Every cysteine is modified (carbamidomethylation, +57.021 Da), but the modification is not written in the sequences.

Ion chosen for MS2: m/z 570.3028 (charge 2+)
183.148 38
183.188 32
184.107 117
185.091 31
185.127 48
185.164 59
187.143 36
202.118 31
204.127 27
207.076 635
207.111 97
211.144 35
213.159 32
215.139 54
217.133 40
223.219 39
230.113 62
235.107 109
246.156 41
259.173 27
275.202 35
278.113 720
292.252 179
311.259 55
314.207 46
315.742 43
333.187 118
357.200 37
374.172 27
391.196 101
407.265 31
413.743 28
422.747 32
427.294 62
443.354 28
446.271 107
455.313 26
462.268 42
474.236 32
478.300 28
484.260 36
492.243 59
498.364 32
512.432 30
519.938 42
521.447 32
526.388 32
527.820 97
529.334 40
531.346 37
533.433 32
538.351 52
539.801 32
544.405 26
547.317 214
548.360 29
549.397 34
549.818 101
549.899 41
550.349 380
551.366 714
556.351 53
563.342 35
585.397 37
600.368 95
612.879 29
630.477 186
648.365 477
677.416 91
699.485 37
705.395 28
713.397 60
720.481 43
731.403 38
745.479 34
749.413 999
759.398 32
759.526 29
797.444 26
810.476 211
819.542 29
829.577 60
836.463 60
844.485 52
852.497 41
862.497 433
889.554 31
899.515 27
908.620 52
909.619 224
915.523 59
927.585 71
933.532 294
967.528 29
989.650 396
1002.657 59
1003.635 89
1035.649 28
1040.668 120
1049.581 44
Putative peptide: (carb)-YALTTTLSAR (0.99)
Modifications: carbamylation on the N-terminus; Theoretical neutral mass: 1138.5982 Da; Share of listed intensity explained: 45%; Backbone bonds with an ion: 8 of 9; Source protein: MYG1 exonuclease (MYG1, Q9HB07); Protein positions: 189-198; Observed mass: 1138.591 Da; Order not shown by the fragments: A9-R10
Interpreted peaks:
ion	m/z
y7	749.413
b2	278.113
b1	207.076
y6	648.365
y8	862.497
y9	933.532
y5	547.317
y3	333.187
y4	446.271
b3	391.196
b4	492.243
y9-H2O	915.523
int LT	215.139
y8-H2O	844.485
int AL	185.127
y2	246.156
y7-H2O	731.403
int LT-CO	187.143
b4-H2O	474.236
y8-H2O^2	422.747

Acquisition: The material is from Homo sapiens. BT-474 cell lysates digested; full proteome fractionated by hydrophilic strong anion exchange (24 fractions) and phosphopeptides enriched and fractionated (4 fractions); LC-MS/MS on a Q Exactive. Sample conditions: strain: BT-474; material: cultured breast cancer cells; extract: full proteome, hydrophilic strong anion exchange fractionation; fraction: 2. For digestion, trypsin was used. Fragmentation: HCD.